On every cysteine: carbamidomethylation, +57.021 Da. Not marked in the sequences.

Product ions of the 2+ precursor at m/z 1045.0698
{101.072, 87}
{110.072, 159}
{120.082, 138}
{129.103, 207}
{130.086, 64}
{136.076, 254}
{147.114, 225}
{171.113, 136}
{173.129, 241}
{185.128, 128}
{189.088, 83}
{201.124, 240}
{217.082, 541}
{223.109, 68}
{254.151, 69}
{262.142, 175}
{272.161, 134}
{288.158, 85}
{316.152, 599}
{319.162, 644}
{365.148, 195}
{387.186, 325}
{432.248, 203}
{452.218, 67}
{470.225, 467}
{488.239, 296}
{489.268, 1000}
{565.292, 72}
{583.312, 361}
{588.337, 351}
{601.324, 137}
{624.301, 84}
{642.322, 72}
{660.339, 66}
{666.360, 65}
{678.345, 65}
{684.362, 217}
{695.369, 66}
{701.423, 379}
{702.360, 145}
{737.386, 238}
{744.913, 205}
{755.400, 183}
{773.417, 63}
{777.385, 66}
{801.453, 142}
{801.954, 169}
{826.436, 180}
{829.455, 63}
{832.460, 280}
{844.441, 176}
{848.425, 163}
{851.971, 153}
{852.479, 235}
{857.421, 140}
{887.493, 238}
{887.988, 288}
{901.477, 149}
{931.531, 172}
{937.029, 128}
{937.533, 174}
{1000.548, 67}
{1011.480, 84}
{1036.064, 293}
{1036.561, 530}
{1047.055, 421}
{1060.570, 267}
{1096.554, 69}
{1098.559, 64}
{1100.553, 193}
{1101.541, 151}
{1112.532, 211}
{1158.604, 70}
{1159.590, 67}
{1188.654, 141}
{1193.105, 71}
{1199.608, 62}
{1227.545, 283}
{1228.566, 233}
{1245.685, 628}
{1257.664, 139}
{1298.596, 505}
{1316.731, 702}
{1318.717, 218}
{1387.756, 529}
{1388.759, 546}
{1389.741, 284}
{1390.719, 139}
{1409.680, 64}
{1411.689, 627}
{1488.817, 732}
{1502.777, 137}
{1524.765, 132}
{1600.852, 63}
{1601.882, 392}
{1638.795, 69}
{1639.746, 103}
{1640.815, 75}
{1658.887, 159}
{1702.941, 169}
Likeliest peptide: SEVATLTAAGKEVMLVGIGDK
Match confidence: 99%
Molecular formula: C90H157N23O31S | Calculated mass: 2088.1137 Da | Precursor error: +5.4 ppm | Bonds covered: 19 of 20 | Stretches of unproven order: S1-E2
Annotated peaks:
ion	m/z
y5	489.27
y15	1488.82
y13	1316.73
y3	319.16
y12	1245.69
b3	316.15
y14 iso1	1388.76
b2	217.08
prec-NH3++	1036.56
y14	1387.76
b5-H2O	470.23
y16	1601.88
y7	701.42
b6-H2O	583.31
y6	588.34
b4	387.19
b5	488.24
prec-H2O++	1036.06
y18++ iso1	887.99
y8	832.46
y10	1060.57
y18++	887.49
y17++ iso1	852.48
y1	147.11
b7-H2O	684.36
y1-H2O	129.10
y15++	744.91
y4	432.25
b8-H2O	755.40
b9-H2O	826.44
b9	844.44
y2	262.14
y19++ iso1	937.53
y9	931.53
y16++ iso1	801.95
y17	1702.94
y17++	851.97
b10	901.48
b7	702.36
y16++	801.45
y11	1188.65
b13	1257.66
b6	601.32
internal-VA	171.11
internal-VAT	272.16
y19++	937.03
a3	288.16
a2	189.09
b12	1158.60
internal-VAT-H2O	254.15
y1-NH3	130.09
b8	773.42
b17++	829.46
b16	1600.85

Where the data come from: The origin of the sample is Homo sapiens. Sample details: extract: whole proteome; method: triplex SILAC (light/medium/heavy), basic reversed-phase fractionation, Q Exactive; silac mix: light DMSO, medium lenalidomide 1 uM, heavy lenalidomide 10 uM; fraction: 12. Digestion was done with trypsin. Fragmented using HCD.